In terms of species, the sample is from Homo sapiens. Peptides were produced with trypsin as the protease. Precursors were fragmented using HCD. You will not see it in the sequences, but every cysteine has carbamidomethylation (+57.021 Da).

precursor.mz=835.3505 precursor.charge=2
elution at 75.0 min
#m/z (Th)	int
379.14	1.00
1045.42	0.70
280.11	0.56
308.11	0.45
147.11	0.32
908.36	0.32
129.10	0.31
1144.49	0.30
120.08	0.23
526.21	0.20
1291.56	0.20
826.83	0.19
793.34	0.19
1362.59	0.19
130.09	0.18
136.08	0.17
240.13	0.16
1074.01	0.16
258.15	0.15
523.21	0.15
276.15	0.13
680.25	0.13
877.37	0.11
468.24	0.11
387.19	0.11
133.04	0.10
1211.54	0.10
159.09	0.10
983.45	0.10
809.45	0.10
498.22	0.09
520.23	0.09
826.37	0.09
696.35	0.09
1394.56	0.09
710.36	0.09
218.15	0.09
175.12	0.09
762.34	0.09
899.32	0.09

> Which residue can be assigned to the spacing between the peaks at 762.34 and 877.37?
Observed difference: 115.03. Matching residue: aspartate (D). Residue mass: 115.03.

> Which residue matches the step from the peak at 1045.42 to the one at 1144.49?
The interval measures 99.07 and matches valine (V), residue mass 99.07.

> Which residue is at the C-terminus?
Lysine, K.

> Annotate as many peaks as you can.
147.11 is y1 | 276.15 is y2 | 520.23 is y4 | 680.25 is y5 | 793.34 is y6 | 908.36 is y7 | 1045.42 is y8 | 523.21 is y8++ | 1144.49 is y9 | 1291.56 is y10 | 1362.59 is y11 | 308.11 is b2 | 379.14 is b3 | 526.21 is b4 | 762.34 is b6 | 877.37 is b7 | 1394.56 is b11 | 129.10 is y1-H2O | 130.09 is y1-NH3 | 258.15 is y2-H2O | 387.19 is y3-H2O | 133.04 is a1 | 280.11 is a2 | 498.22 is a4 | 826.83 is p-NH3++ | 120.08 is imm. F

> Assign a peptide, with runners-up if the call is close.
1) CFAFVHDLCDEEK - 99%

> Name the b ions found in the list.
b2, b3, b4, b6, b7 and b11.

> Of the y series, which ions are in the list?
y1, y2, y4, y5, y6, y7, y8, y9, y10 and y11.

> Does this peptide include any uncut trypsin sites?
Zero missed sites.

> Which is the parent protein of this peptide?
tRNA N(3)-cytidine methyltransferase METTL2A (METTL2A, Q96IZ6), residues 233 to 245; number of other genes with the same peptide: 1.